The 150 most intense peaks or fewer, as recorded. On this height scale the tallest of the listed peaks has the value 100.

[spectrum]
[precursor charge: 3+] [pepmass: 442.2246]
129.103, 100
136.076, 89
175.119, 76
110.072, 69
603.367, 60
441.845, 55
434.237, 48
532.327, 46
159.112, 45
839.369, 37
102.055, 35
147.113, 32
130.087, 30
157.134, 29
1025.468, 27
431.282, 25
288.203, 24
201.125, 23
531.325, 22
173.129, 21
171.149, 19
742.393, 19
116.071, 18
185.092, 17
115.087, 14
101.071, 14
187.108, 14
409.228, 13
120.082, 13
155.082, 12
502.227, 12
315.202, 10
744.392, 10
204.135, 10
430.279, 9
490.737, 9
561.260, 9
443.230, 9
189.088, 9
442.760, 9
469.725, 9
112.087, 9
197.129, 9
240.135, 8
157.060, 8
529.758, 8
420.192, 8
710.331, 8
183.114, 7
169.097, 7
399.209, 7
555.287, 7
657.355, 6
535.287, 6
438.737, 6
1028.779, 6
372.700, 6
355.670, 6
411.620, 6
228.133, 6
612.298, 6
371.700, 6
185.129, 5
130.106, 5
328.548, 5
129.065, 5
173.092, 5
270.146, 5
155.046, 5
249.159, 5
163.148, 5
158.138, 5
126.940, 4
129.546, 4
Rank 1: VSLSVESSHHSR - confident, 99%
Modified residues: none
Formula: C54H89N19O20
Cleavages seen: 7 of 11
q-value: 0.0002
From protein: NUP-1 protein, putative (28H13.465, Q586V1)
Residues: 3607-3618
Neutral mass: 1323.652 Da
Peak identities:
102.055  imm. E
110.072  imm. H
112.087  imm. R-NH3
159.112  a2
169.097  b2-H2O
175.119  y1
187.108  b2
355.670  y6++
399.209  y3
420.192  y7++
469.725  y8++
710.331  y6
839.369  y7
1025.468  y9

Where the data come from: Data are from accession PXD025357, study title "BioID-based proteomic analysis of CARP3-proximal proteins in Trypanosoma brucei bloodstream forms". Sample source (organism): Trypanosoma brucei. Peptides were produced with trypsin as the protease. Spectra from Q Exactive. The software merged each recognised isotope cluster into one peak at charge 1.